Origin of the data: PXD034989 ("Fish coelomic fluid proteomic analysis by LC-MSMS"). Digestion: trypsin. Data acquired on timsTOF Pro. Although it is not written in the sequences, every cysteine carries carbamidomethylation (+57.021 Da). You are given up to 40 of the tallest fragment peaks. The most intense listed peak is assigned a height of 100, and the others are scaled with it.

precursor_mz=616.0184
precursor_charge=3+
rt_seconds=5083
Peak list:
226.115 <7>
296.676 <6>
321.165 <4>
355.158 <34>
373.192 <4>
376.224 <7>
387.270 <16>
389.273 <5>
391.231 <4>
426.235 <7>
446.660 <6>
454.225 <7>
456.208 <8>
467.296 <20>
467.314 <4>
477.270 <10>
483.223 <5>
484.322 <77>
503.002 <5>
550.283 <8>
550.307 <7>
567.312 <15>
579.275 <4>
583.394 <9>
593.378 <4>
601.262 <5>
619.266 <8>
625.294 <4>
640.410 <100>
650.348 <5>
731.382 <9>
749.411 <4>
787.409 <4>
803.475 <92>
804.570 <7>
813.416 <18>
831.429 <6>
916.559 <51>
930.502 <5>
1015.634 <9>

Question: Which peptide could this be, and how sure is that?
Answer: LVYTPQEVLYGVPIVR
How sure: high, 99%
Not ruled out: none in contention

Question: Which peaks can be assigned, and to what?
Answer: 387.270: y3; 484.322: y4; 583.394: y5; 640.410: y6; 803.475: y7; 916.559: y8; 1015.634: y9; 376.224: b3; 477.270: b4; 831.429: b7; 930.502: b8; 467.296: y4-17; 813.416: b7-18; 456.208: int. TPQE; 567.312: int. PQEVL

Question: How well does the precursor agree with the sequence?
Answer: The error is -3.6 ppm, given a calculated m/z of 616.0206.

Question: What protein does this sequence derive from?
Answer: Zona pellucida sperm-binding protein 3 (LOC109104305, A0A8C1R261, Cyprinus carpio), residues 205 to 220; it is shared, with other genes numbering 3.

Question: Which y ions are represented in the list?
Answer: y3, y4, y5, y6, y7, y8 and y9.

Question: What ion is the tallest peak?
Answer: The identity of the m/z 640.410 peak is y6: the last 6 residues (GVPIVR), charge 1+.